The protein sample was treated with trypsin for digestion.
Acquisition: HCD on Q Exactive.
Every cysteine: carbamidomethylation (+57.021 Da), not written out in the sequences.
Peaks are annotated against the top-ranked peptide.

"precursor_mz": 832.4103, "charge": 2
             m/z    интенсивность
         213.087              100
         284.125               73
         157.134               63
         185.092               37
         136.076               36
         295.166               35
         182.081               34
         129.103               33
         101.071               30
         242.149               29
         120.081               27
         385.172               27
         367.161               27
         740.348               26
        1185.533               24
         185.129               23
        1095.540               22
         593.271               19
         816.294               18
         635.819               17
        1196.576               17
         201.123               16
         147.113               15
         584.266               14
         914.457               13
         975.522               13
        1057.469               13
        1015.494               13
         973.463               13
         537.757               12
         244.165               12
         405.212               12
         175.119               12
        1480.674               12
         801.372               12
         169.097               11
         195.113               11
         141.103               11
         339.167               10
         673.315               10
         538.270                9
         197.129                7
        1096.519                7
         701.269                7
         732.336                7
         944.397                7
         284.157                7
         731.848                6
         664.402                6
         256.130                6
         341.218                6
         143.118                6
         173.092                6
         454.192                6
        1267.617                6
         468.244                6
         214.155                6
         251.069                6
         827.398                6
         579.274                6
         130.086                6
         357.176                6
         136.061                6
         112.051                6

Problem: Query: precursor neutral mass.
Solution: By the relation M = (m/z − 1.00728) × 2, M is 1662.806 Da.

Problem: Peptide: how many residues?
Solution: Residue count: 15.

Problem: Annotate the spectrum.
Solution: 182.081 y1; 295.166 y2; 664.402 y5; 1095.540 y9; 1196.576 y10; 1267.617 y11; 740.348 y13 2+; 185.129 b2; 468.244 b5; 405.212 y3-H2O; 731.848 y13-NH3 2+; 157.134 a2; 284.125 int. PDA; 385.172 int. PDAT; 101.071 imm(Q); 136.076 imm(Y)

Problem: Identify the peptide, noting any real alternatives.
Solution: ALPDATSNDDKLQLY (prob. 0.99)

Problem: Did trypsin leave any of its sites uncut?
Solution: Uncut after K11; total 1.

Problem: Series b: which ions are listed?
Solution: b2 and b5.

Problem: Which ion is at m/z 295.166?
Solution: The signal at m/z 295.166 corresponds to y2, namely the last 2 residues (LY), charge 1+.

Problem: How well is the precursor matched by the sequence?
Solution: The error is -2.4 ppm, given a calculated m/z of 832.4123.